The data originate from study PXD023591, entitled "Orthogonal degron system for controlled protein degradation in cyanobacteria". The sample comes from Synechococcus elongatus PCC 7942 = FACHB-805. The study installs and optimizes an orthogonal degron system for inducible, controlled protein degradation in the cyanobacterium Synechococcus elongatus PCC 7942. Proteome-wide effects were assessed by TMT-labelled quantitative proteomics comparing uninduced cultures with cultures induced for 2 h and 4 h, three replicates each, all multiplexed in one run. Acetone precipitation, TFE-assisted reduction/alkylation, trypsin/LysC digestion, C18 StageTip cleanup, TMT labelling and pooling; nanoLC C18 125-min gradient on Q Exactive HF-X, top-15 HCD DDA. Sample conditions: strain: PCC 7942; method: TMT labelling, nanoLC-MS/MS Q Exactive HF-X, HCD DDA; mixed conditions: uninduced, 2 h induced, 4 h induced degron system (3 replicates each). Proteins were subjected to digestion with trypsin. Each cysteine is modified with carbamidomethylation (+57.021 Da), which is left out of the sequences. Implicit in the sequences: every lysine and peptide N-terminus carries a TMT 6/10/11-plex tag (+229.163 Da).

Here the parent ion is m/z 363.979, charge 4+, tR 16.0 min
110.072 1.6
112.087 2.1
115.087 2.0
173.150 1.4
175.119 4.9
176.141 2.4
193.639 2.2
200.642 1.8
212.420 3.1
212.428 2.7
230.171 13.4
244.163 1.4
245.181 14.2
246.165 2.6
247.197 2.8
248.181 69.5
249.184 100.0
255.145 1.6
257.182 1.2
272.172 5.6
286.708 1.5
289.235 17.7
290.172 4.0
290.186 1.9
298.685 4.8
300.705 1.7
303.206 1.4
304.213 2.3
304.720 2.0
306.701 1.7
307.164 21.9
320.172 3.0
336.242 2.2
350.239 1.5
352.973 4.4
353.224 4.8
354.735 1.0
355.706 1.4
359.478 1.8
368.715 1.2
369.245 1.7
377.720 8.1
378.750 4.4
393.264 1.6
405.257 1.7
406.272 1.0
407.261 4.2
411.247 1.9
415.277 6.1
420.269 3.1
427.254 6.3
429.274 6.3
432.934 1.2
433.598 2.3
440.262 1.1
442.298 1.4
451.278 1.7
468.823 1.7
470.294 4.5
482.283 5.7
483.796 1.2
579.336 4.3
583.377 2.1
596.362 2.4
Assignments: 230.171 cleaved tag, 377.720 y7^2, 429.274 b6^2, 427.254 y8^2, 482.283 y4-NH3, 272.172 y2, 175.119 y1, 298.685 y5^2, 470.294 b2-NH3, 378.750 b5^2, 579.336 y5-NH3, 290.172 y5-NH3^2, 420.269 b6-H2O^2, 596.362 y5, 193.639 b1^2, 583.377 b3-NH3, 112.087 imm(R-NH3), 411.247 y3-NH3, 359.478 p-H2O^4, 300.705 b3^2, 255.145 y2-NH3, 350.239 b4^2, 244.163 b2^2, 483.796 y9^2, 368.715 y7-H2O^2
Sequences that fit:
1) RTIVGTPARPR: 99%
Modified residues: only the fixed ones | Formula: C60[13C]4H114N21[15N]O16 | From protein: Large ribosomal subunit protein uL18 (rplR, Q31L22) | Observed mass: 1451.887 Da